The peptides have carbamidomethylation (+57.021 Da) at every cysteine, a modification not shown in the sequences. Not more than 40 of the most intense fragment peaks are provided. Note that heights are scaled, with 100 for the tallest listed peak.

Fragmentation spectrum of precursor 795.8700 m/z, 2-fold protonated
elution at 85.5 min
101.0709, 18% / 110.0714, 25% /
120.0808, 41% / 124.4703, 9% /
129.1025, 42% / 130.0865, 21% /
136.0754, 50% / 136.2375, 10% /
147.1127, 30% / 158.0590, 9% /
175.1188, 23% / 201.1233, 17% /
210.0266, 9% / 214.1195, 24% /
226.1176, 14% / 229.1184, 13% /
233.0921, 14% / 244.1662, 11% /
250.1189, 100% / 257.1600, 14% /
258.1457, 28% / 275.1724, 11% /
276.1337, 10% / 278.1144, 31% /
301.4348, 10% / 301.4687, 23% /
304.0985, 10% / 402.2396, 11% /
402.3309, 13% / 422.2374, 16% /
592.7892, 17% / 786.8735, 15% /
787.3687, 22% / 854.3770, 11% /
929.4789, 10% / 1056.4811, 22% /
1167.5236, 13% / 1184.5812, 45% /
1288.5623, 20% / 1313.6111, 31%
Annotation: {"y1": 147.1127, "y2": 275.1724, "y3": 422.2374, "y9": 1184.5812, "y9(2+)": 592.7892, "y10": 1313.6111, "b2": 278.1144, "b7": 854.3770, "y1-18": 129.1025, "y1-17": 130.0865, "y2-18": 257.1600, "y2-17": 258.1457, "a2": 250.1189, "p-18(2+)": 786.8735, "p-17(2+)": 787.3687, "int. FQ": 276.1337, "Q immonium": 101.0709, "F immonium": 120.0808, "Y immonium": 136.0754}
Shortlist:
* NYEGAYREWFQK | confident, 99%
Modified residues: none; Molecular formula: C74H99N19O21; Precursor error: -0.5 ppm; Share of listed intensity explained: 64%; Cleavages seen: 6 of 11; Observed mass: 1589.725 Da

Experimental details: Species sampled: Sus scrofa domesticus. The protein sample was treated with trypsin for digestion. MS/MS on Q Exactive HF, fragmentation by HCD.